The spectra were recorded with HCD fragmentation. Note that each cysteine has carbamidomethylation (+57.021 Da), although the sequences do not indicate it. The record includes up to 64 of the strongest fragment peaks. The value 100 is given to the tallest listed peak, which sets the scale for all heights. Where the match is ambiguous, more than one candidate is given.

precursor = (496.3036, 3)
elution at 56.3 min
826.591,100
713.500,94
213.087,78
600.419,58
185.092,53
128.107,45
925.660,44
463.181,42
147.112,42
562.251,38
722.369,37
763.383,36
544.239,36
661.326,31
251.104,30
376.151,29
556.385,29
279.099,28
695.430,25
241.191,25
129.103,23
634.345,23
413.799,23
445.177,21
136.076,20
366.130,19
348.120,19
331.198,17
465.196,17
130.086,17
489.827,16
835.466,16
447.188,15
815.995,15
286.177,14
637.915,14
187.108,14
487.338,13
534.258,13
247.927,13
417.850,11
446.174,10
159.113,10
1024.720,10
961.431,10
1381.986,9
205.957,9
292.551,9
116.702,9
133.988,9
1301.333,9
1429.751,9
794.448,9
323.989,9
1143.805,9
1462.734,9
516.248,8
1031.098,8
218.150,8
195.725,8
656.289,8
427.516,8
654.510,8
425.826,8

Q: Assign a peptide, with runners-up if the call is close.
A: PDYSVVLLLRLAK
Conf.: 99%

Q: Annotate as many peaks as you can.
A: 129.103 is y1-H2O; 130.086 is y1-NH3; 136.076 is imm Y; 147.112 is y1; 159.113 is int SV-CO; 185.092 is a2; 187.108 is int SV; 213.087 is b2; 218.150 is y2; 251.104 is int YS; 279.099 is int DY; 286.177 is int SVV; 348.120 is int DYS-H2O; 366.130 is int DYS; 376.151 is b3; 413.799 is y7 2+; 445.177 is b4-H2O; 463.181 is b4; 465.196 is int DYSV; 487.338 is y4; 534.258 is a5; 544.239 is b5-H2O; 556.385 is y10 2+; 562.251 is b5; 600.419 is y5; 637.915 is y11 2+; 661.326 is b6; 695.430 is y12 2+; 713.500 is y6; 826.591 is y7; 925.660 is y8; 1024.720 is y9

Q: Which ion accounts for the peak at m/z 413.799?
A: What appears at m/z 413.799 is y7 2+, namely the last 7 residues (LLLRLAK), charge 2+.

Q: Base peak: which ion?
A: At m/z 826.591 the ion is y7, which denotes the last 7 residues (LLLRLAK), charge 1+.

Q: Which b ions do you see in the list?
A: b2, b3, b4, b5 and b6.